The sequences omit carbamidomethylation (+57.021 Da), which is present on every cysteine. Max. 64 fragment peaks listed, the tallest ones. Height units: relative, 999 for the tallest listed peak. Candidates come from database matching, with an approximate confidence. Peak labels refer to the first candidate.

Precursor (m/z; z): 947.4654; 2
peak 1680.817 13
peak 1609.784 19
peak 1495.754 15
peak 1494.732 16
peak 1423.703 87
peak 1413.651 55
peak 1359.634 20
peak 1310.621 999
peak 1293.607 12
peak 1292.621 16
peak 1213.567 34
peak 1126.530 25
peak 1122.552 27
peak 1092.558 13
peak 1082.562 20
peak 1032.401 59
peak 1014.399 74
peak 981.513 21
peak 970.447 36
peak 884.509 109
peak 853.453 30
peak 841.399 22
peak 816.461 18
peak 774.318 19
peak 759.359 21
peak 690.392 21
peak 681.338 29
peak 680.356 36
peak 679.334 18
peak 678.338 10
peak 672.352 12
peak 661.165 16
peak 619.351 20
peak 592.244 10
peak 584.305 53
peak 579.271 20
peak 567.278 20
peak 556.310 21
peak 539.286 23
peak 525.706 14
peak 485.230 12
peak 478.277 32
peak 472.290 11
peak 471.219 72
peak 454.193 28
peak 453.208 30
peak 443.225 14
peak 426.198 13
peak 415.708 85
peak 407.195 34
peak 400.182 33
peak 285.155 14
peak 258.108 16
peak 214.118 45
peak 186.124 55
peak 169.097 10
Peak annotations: 579.271 y5; 678.338 y6 +V; 841.399 y7 +Y; 970.447 y8 +E; 1126.530 y10 +GV; 1213.567 y11 +S; 1310.621 y12 +P; 1423.703 y13 +L; 1494.732 y14 +A; 1609.784 y15 +D; 1680.817 y16 +A; 214.118 b2 +NV; 285.155 b3 +A; 400.182 b4 +D; 471.219 b5 +A; 584.305 b6 +L; 1292.621 y12-H2O; 1293.607 y12-NH3; 453.208 b5-H2O; 454.193 b5-NH3; 567.278 b6-NH3; 186.124 a2; 443.225 a5; 556.310 a6; 258.108 int. ADA
Top hit: NVADALPSGVEYVSSETR, secure, 99%
Modifications: none; Chemical formula: C80H128N22O31; Calculated monoisotopic mass: 1892.9116 Da; Explained intensity: 66%; Cleavage: one end was not made by the enzyme; Residues the ladder does not order: N1-V2, G9-V10, S14-R18

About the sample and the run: Source organism: Schaalia odontolytica. Sample details: material: cell wall; medium: brain heart infusion (BHI) broth; time: 24 h growth; extract: mutanolysin-released cell wall proteins. The protease used was trypsin. Mass spectrometer: Orbitrap Fusion.